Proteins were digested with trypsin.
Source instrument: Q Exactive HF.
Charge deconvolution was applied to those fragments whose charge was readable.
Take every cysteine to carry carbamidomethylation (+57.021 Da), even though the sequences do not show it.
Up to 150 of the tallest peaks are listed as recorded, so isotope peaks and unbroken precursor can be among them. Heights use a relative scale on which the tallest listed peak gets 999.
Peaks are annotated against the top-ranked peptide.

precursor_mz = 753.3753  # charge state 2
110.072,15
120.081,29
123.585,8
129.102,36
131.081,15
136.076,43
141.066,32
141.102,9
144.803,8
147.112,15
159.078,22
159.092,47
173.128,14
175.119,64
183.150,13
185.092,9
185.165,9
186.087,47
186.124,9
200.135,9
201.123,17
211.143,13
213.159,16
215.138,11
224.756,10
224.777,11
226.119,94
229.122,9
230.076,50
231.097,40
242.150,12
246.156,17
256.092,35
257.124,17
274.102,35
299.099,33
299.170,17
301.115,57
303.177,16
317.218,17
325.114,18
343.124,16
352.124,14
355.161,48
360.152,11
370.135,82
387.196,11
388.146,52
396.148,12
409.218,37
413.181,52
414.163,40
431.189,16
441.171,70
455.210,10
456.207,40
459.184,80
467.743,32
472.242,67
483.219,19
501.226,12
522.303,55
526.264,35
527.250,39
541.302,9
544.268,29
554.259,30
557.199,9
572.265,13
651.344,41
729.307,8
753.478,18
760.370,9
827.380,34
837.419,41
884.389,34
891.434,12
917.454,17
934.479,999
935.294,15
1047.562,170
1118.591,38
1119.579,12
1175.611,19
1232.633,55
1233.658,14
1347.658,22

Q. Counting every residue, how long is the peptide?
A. Number of residues: 14.

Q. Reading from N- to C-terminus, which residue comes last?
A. Arginine (R).

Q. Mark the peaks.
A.
175.12 y1 +R
246.16 y2 +A
409.22 y3 +Y
522.30 y4 +L
651.34 y5 +E
837.42 y6 +W
934.48 y7 +P
467.74 y7++
1047.56 y8 +L
1118.59 y9 +A
1175.61 y10 +G
1232.63 y11 +G
1347.66 y12 +D
159.08 b2 +AS
274.10 b3 +D
388.15 b5 +GG
459.18 b6 +A
572.27 b7 +L
917.45 y7-NH3
141.07 b2-H2O
256.09 b3-H2O
370.14 b5-H2O
441.17 b6-H2O
554.26 b7-H2O
131.08 a2
360.15 a5
431.19 a6
544.27 a7
183.15 LP-CO internal
186.09 GGA internal
211.14 LP internal
230.08 DGG internal
242.15 GAL internal
299.17 GGAL internal
301.12 DGGA internal
413.18 PWE internal
526.26 LPWE internal
760.37 PWELYA internal
136.08 imm(Y)
159.09 imm(W)

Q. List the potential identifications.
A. ASDGGALPWELYAR (99%)

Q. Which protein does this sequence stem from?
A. K Homology domain-containing protein (VDGE_05524, A0A444RT57), residues 493 to 506 (other genes whose proteins hold it: 1).

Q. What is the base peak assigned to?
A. The signal at m/z 934.479 is annotated y7: the last 7 residues (PWELYAR), charge 1+.

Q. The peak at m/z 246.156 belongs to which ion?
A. At m/z 246.156: y2, corresponding to the last 2 residues (AR), charge 1+.